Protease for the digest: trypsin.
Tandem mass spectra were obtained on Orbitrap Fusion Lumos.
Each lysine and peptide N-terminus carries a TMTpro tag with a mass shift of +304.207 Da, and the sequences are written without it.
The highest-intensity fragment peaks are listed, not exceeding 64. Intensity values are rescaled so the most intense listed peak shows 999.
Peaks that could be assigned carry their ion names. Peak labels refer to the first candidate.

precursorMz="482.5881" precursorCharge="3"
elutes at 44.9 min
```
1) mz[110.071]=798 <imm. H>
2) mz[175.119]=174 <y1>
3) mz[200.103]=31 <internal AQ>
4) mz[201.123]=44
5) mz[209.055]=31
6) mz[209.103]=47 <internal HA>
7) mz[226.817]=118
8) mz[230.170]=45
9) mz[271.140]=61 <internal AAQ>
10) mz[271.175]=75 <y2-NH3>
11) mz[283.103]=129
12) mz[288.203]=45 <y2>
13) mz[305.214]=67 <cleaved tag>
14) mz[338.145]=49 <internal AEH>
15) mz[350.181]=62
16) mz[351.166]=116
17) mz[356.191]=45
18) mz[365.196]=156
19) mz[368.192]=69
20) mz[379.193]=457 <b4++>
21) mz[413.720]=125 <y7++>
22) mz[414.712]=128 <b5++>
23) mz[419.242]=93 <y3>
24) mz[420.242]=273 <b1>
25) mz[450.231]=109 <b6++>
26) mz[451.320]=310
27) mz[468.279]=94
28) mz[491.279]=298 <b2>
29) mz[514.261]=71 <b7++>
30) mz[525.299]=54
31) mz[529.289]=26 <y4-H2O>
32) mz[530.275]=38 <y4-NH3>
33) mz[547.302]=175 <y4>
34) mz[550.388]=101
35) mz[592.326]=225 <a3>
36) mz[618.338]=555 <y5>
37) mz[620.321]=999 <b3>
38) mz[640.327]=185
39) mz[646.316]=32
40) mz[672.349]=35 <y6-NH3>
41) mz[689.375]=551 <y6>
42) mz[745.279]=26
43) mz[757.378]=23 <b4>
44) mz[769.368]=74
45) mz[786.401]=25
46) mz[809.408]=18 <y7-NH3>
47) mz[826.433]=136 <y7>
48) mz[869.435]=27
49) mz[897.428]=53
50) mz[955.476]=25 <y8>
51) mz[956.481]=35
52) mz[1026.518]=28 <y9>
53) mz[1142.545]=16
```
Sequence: DAEHAAQMLR (99%)
Mods: only the fixed ones | Chemical formula: C54[13C]7H101N17[15N]2O19S | Calculated monoisotopic mass: 1444.7417 Da | Mass error: +0.5 ppm | Bonds covered: 9 of 9